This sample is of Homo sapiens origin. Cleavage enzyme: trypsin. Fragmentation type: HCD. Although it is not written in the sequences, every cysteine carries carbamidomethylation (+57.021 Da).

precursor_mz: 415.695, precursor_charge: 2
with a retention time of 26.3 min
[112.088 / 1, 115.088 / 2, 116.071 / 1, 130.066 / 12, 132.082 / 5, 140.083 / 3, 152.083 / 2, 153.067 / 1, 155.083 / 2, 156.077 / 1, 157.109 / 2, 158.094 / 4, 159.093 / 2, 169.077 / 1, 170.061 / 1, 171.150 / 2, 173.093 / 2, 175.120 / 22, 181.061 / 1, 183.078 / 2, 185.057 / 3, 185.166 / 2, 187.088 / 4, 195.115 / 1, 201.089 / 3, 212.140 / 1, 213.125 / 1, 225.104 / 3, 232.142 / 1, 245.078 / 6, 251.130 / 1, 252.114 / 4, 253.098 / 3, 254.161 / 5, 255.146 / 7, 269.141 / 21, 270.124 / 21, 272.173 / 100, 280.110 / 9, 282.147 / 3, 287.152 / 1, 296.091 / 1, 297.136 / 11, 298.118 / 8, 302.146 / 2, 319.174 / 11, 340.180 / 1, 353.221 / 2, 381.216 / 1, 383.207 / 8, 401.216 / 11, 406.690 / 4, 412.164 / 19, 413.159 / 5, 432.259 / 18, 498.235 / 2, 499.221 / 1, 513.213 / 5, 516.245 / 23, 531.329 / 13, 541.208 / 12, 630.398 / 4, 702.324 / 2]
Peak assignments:
* 175.120 = y1 +R
* 272.173 = y2 +P
* 401.216 = y3 +E
* 516.245 = y4 +D
* 702.324 = y5 +W
* 157.109 = y1-H2O
* 158.094 = y1-NH3
* 254.161 = y2-H2O
* 255.146 = y2-NH3
* 383.207 = y3-H2O
* 498.235 = y4-H2O
* 499.221 = y4-NH3
* 297.136 = b2-H2O
* 298.118 = b2-NH3
* 412.164 = b3-H2O
* 541.208 = b4-H2O
* 287.152 = a2
* 406.690 = precursor-H2O++
* 245.078 = internal DE
* 112.088 = Imm-R-NH3
* 159.093 = Imm-W
First choice: QWDEPR - near certain
Mods: none | Theoretical neutral mass: 829.3719 Da | Matched intensity: 58% | Bonds covered: 5 of 5 | Residues the ladder does not order: none